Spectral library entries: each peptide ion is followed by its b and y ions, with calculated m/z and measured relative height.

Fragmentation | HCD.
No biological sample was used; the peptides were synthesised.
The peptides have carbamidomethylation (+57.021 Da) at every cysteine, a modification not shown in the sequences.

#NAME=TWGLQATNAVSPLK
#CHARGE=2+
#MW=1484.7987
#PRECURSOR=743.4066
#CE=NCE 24
> 1339.700 = 1 = b13
> 1198.679 = 100 = y12
> 1141.658 = 13 = y11
> 1129.564 = 4 = b11
> 1042.532 = 8 = b10
> 1028.573 = 66 = y10
> 943.463 = 4 = b9
> 900.515 = 62 = y9
> 872.426 = 1 = b8
> 829.478 = 37 = y8
> 758.383 = 2 = b7
> 728.430 = 14 = y7
> 692.883 = 16 = y13(2+)
> 657.336 = 8 = b6
> 614.387 = 7 = y6
> 599.843 = 4 = y12(2+)
> 586.298 = 12 = b5
> 571.332 = 2 = y11(2+)
> 543.350 = 8 = y5
> 514.790 = 4 = y10(2+)
> 458.240 = 26 = b4
> 444.282 = 50 = y4
> 357.250 = 32 = y3
> 345.156 = 60 = b3
> 288.134 = 91 = b2
> 260.197 = 1 = y2
> 147.113 = 7 = y1
END

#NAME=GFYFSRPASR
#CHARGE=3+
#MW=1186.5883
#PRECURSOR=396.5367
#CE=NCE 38
> 673.374 = 1 = y6
> 492.257 = 71 = y8(2+)
> 430.241 = 100 = y4
> 410.725 = 83 = y7(2+)
> 337.191 = 32 = y6(2+)
> 333.188 = 8 = y3
> 293.675 = 5 = y5(2+)
> 262.151 = 7 = y2
> 215.624 = 9 = y4(2+)
> 205.097 = 11 = b2
> 175.119 = 46 = y1
END

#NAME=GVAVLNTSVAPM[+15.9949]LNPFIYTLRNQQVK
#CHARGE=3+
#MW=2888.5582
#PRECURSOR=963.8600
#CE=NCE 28
> 1733.970 = 3 = y14
> 1620.886 = 8 = y13
> 1506.843 = 32 = y12
> 1282.189 = 16 = y22(2+)
> 1262.722 = 8 = y10
> 1225.647 = 30 = y21(2+)
> 1194.641 = 9 = b22(2+)
> 1168.625 = 15 = y20(2+)
> 1156.603 = 2 = b12
> 1149.637 = 18 = y9
> 1137.619 = 6 = b21(2+)
> 1118.101 = 25 = y19(2+)
> 1074.585 = 22 = y18(2+)
> 1025.051 = 60 = y17(2+)
> 989.533 = 100 = y16(2+)
> 986.574 = 7 = y8
> 941.006 = 5 = y15(2+)
> 912.515 = 6 = b10
> 867.489 = 9 = y14(2+)
> 841.478 = 2 = b9
> 810.946 = 5 = y13(2+)
> 772.442 = 5 = y6
> 753.925 = 9 = y12(2+)
> 742.409 = 3 = b8
> 655.377 = 6 = b7
> 616.341 = 2 = y5
> 554.330 = 2 = b6
> 440.287 = 15 = b5
> 374.240 = 2 = y3
> 327.203 = 47 = b4
> 246.181 = 3 = y2
> 228.134 = 83 = b3
> 157.097 = 13 = b2
> 147.113 = 5 = y1
END

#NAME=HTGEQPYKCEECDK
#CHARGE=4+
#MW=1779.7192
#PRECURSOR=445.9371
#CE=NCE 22
> 968.381 = 2 = y7
> 840.286 = 3 = y6
> 615.764 = 21 = b10(2+)
> 614.752 = 100 = y9(2+)
> 566.226 = 11 = y8(2+)
> 553.237 = 9 = b5
> 551.213 = 3 = y4
> 484.694 = 6 = y7(2+)
> 425.178 = 21 = b4
> 422.170 = 8 = y3
> 410.845 = 5 = b10(3+)
> 410.171 = 21 = y9(3+)
> 296.135 = 5 = b3
> 277.122 = 5 = b5(2+)
> 239.114 = 3 = b2
> 213.093 = 1 = b4(2+)
> 147.113 = 1 = y1
END

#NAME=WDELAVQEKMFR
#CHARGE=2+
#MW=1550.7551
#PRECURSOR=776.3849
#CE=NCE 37
> 1365.683 = 21 = y11
> 1250.656 = 21 = y10
> 1121.614 = 32 = y9
> 1008.530 = 100 = y8
> 937.492 = 71 = y7
> 838.424 = 70 = y6
> 714.346 = 1 = b6
> 710.365 = 29 = y5
> 683.345 = 2 = y11(2+)
> 615.277 = 3 = b5
> 581.323 = 41 = y4
> 561.310 = 3 = y9(2+)
> 544.240 = 4 = b4
> 504.768 = 5 = y8(2+)
> 469.250 = 7 = y7(2+)
> 453.228 = 21 = y3
> 431.156 = 51 = b3
> 419.716 = 2 = y6(2+)
> 322.187 = 18 = y2
> 302.114 = 70 = b2
> 175.119 = 31 = y1
END

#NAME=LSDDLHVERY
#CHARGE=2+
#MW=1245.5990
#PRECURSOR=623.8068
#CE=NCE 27
> 1133.522 = 31 = y9
> 1046.490 = 39 = y8
> 931.463 = 15 = y7
> 909.431 = 8 = b8
> 816.436 = 22 = y6
> 780.389 = 14 = b7
> 703.352 = 89 = y5
> 681.320 = 22 = b6
> 567.265 = 100 = y9(2+)
> 566.293 = 67 = y4
> 544.261 = 7 = b5
> 533.270 = 31 = b9(2+)
> 523.749 = 42 = y8(2+)
> 467.225 = 31 = y3
> 466.235 = 26 = y7(2+)
> 431.177 = 30 = b4
> 408.722 = 20 = y6(2+)
> 352.180 = 22 = y5(2+)
> 338.182 = 14 = y2
> 316.150 = 5 = b3
> 201.123 = 15 = b2
> 182.081 = 9 = y1
END

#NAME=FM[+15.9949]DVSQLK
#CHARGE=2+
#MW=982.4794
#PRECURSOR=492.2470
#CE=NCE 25
> 836.418 = 21 = y7
> 724.297 = 2 = b6
> 689.383 = 100 = y6
> 574.356 = 14 = y5
> 509.206 = 5 = b4
> 475.287 = 20 = y4
> 418.713 = 15 = y7(2+)
> 410.138 = 10 = b3
> 388.255 = 2 = y3
> 295.111 = 26 = b2
> 260.197 = 6 = y2
> 147.113 = 7 = y1
END

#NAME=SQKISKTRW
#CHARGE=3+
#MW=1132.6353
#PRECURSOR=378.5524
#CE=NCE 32
> 790.457 = 43 = y6
> 773.452 = 5 = b7
> 677.373 = 100 = y5
> 590.341 = 28 = y4
> 465.280 = 3 = b8(2+)
> 462.246 = 82 = y3
> 459.780 = 19 = y7(2+)
> 457.277 = 5 = b4
> 395.732 = 6 = y6(2+)
> 361.198 = 18 = y2
> 339.190 = 12 = y5(2+)
> 295.674 = 4 = y4(2+)
> 216.098 = 16 = b2
> 205.097 = 6 = y1
END

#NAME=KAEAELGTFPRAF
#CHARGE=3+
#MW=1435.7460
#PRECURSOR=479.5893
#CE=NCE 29
> 800.415 = 13 = b8
> 795.415 = 8 = y7
> 738.393 = 7 = y6
> 699.367 = 11 = b7
> 642.346 = 8 = b6
> 637.346 = 19 = y5
> 529.262 = 28 = b5
> 490.277 = 100 = y4
> 474.245 = 7 = b9(2+)
> 400.711 = 2 = b8(2+)
> 400.219 = 4 = b4
> 393.224 = 3 = y3
> 350.187 = 1 = b7(2+)
> 329.182 = 2 = b3
> 321.676 = 1 = b6(2+)
> 319.176 = 8 = y5(2+)
> 245.642 = 10 = y4(2+)
> 166.086 = 3 = y1
END

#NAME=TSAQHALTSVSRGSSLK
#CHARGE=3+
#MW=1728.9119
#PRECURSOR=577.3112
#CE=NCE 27
> 792.410 = 33 = b16(2+)
> 771.423 = 50 = y15(2+)
> 735.905 = 50 = y14(2+)
> 671.875 = 100 = y13(2+)
> 603.346 = 67 = y12(2+)
> 567.828 = 33 = y11(2+)
> 189.087 = 33 = b2
> 147.113 = 33 = y1
END

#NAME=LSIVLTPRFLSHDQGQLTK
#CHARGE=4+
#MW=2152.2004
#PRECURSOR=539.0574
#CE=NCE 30
> 920.507 = 62 = y16(2+)
> 870.973 = 100 = y15(2+)
> 814.431 = 41 = y14(2+)
> 789.410 = 16 = y7
> 763.907 = 40 = y13(2+)
> 680.713 = 32 = y18(3+)
> 674.383 = 13 = y6
> 651.702 = 28 = y17(3+)
> 614.007 = 75 = y16(3+)
> 598.328 = 2 = b16(3+)
> 580.985 = 47 = y15(3+)
> 546.325 = 9 = y5
> 543.290 = 10 = y14(3+)
> 509.607 = 3 = y13(3+)
> 463.738 = 11 = y8(2+)
> 413.276 = 2 = b4
> 361.245 = 2 = y3
> 314.207 = 3 = b3
> 248.160 = 7 = y2
> 201.123 = 57 = b2
> 147.113 = 21 = y1
END

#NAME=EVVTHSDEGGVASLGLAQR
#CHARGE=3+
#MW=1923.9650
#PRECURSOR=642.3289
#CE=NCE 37
> 1110.506 = 11 = b11
> 1011.438 = 49 = b10
> 954.416 = 5 = b9
> 897.395 = 4 = b8
> 815.473 = 32 = y8
> 768.352 = 4 = b7
> 744.436 = 40 = y7
> 657.404 = 20 = y6
> 653.325 = 5 = b6
> 566.293 = 4 = b5
> 544.320 = 100 = y5
> 487.299 = 13 = y4
> 374.215 = 18 = y3
> 303.178 = 6 = y2
> 229.118 = 5 = b2
> 175.119 = 20 = y1
END